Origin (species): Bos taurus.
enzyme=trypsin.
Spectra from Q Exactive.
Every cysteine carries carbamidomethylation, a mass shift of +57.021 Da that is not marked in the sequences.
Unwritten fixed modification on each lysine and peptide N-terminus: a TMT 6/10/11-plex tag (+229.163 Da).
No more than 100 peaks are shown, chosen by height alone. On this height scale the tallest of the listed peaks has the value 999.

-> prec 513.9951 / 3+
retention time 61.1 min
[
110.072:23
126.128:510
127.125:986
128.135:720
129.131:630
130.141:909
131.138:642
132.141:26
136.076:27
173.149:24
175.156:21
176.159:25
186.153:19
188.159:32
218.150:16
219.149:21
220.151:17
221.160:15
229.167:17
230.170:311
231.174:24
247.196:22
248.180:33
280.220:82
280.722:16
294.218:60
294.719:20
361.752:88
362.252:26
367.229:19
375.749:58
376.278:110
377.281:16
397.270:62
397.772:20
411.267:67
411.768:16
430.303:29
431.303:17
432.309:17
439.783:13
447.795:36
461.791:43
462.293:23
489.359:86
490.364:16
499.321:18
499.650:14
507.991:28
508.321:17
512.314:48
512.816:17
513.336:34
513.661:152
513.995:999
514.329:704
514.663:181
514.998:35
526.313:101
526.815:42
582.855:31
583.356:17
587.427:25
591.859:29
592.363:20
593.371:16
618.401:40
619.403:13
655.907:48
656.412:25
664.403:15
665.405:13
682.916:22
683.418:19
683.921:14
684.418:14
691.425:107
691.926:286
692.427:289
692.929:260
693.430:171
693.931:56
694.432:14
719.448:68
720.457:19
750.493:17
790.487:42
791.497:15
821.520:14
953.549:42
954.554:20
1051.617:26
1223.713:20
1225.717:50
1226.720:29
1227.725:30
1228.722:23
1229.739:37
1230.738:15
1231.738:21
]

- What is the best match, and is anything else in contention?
  KYATELK, 0.99

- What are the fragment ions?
  126.128: reporter ion, 127.125: reporter ion, 128.135: reporter ion, 129.131: reporter ion, 130.141: reporter ion, 131.138: reporter ion, 132.141: reporter ion isotope, 136.076: immonium Y, 230.170: whole tag, 231.174: whole tag isotope, 294.218: b1(2+), 294.719: b1(2+) isotope, 375.749: b2(2+), 376.278: y1, 377.281: y1 isotope, 411.267: b3(2+), 411.768: b3(2+) isotope, 461.791: b4(2+), 462.293: b4(2+) isotope, 489.359: y2, 490.364: y2 isotope, 507.991: p-H2O(3+), 508.321: p-H2O(3+) isotope, 513.995: p(3+), 514.329: p(3+) isotope, 514.663: p(3+) 2nd isotope, 514.998: p(3+) 3rd isotope, 526.313: b5(2+), 526.815: b5(2+) isotope, 582.855: b6(2+), 583.356: b6(2+) isotope, 587.427: b1, 618.401: y3, 619.403: y3 isotope, 719.448: y4, 720.457: y4 isotope, 750.493: b2, 790.487: y5, 791.497: y5 isotope, 821.520: b3, 953.549: y6, 954.554: y6 isotope, 1051.617: b5

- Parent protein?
  Complement component C9 (C9, Q3MHN2), residues 439 to 445.

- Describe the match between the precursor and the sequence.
  Computed m/z 513.9953, giving -0.4 ppm error.

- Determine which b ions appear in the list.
  b1, b2, b3, b4, b5 and b6.

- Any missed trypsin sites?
  1, after K1.